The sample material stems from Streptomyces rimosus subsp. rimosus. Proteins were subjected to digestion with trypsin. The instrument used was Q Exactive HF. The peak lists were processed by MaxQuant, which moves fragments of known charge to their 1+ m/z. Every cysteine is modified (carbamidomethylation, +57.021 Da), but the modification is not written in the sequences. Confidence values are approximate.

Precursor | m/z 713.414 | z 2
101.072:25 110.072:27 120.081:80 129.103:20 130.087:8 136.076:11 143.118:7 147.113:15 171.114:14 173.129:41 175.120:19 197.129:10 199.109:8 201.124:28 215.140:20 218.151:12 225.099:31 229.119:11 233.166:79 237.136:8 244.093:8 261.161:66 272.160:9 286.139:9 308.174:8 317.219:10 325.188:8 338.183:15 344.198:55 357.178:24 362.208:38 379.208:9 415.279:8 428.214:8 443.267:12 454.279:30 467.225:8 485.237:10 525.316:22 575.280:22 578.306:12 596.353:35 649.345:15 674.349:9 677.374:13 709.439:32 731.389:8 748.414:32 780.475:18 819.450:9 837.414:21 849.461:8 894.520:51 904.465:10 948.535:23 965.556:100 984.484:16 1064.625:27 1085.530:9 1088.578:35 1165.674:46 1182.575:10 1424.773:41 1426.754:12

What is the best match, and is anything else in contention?
FLTVANALAAHVAK
Certainty: near certain

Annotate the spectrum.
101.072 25 unknown
110.072 27 H immonium
120.081 80 F immonium
129.103 20 y1-H2O
130.087 8 y1-NH3
136.076 11 unknown
143.118 7 internal VA-CO
147.113 15 y1
171.114 14 internal VA
173.129 41 unknown
175.120 19 unknown
197.129 10 internal LT-H2O
199.109 8 unknown
201.124 28 y2-NH3
215.140 20 internal LT
218.151 12 y2
225.099 31 unknown
229.119 11 unknown
233.166 79 a2
237.136 8 internal HV
244.093 8 unknown
261.161 66 b2
272.160 9 internal TVA
286.139 9 unknown
308.174 8 internal AHV
317.219 10 y3
325.188 8 unknown
338.183 15 unknown
344.198 55 b3-H2O
357.178 24 unknown
362.208 38 b3
379.208 9 internal AAHV
415.279 8 unknown
428.214 8 unknown
443.267 12 b4-H2O
454.279 30 y4
467.225 8 unknown
485.237 10 unknown
525.316 22 y5
575.280 22 unknown
578.306 12 unknown
596.353 35 y6
649.345 15 unknown
674.349 9 unknown
677.374 13 unknown
709.439 32 y7
731.389 8 unknown
748.414 32 unknown
780.475 18 y8
819.450 9 unknown
837.414 21 unknown
849.461 8 unknown
894.520 51 y9
904.465 10 unknown
948.535 23 y10-NH3
965.556 100 y10
984.484 16 unknown
1064.625 27 y11
1085.530 9 unknown
1088.578 35 unknown
1165.674 46 y12
1182.575 10 unknown
1424.773 41 unknown
1426.754 12 unknown

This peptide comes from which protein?
Elongation factor Ts (tsf, A0ABY3YYW5), residues 91 to 104.

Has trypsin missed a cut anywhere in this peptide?
Missed sites: 0.

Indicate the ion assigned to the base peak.
m/z 965.556 corresponds to y10, i.e. the last 10 residues (ANALAAHVAK), charge 1+.

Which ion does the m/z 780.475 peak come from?
m/z 780.475 is assigned as y8, that is, the last 8 residues (ALAAHVAK), charge 1+.